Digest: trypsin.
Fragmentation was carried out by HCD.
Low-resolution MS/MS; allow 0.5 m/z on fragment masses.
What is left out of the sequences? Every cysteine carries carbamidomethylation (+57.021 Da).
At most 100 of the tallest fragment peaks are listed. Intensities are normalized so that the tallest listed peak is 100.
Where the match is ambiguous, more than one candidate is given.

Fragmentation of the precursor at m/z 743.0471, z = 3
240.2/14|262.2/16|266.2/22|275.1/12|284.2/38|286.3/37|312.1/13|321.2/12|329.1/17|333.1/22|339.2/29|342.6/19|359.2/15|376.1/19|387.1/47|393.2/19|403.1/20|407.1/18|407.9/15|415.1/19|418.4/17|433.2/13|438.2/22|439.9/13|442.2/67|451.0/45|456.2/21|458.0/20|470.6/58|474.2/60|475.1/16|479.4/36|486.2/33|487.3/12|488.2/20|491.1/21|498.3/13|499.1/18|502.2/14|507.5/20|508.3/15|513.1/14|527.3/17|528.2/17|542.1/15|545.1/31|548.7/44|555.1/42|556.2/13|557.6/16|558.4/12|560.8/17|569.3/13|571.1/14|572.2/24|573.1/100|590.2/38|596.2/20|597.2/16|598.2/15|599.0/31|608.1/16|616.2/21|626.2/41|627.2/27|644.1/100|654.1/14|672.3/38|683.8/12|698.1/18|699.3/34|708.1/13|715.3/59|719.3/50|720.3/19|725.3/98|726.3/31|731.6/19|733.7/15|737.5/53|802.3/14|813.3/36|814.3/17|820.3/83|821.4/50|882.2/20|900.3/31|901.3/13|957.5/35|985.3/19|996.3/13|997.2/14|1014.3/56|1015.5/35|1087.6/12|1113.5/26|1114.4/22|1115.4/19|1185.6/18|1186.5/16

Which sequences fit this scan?
RHYNIESITVGHTETAGVSR
Reliability: 0.99

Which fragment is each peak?
262.2 = y_2+ | 590.2 = y_6+ | 719.3 = y_7+ | 820.3 = y_8+ | 957.5 = y_9+ | 479.4 = y_9++ | 1014.3 = y_10+ | 1113.5 = y_11+ | 708.1 = y_14++ | 286.3 = b_4++ | 342.6 = b_5++ | 813.3 = b_6+ | 407.1 = b_6++ | 900.3 = b_7+ | 572.2 = y_6-H2O+ | 802.3 = y_8-H2O+ | 720.3 = y_7+ iso1 | 814.3 = b_6+ iso1 | 821.4 = y_8+ iso1 | 901.3 = b_7+ iso1 | 1015.5 = y_10+ iso1 | 1114.4 = y_11+ iso1